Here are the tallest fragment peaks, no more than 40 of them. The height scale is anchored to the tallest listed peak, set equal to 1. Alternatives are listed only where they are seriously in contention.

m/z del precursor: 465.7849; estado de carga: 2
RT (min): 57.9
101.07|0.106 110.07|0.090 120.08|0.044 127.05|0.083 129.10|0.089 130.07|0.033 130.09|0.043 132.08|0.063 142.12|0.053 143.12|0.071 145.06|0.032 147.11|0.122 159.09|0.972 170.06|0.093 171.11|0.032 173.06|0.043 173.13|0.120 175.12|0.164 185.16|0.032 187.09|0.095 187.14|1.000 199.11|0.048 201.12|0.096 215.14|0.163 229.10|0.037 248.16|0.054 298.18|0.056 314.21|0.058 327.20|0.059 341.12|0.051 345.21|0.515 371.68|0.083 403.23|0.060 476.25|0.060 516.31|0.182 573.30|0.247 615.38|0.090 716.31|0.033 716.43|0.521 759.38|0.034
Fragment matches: 175.12 y_1; 187.14 a_2; 215.14 b_2; 298.18 b_3-H2O; 314.21 ITV internal; 403.23 y_3; 516.31 y_4; 615.38 y_5; 716.43 y_6
Candidate peptides: {"TITVLVER": "very high, 99%"}
Modifications: none | Explained intensity: 39%

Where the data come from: The proteins were cleaved with trypsin. Setup: Q Exactive, HCD.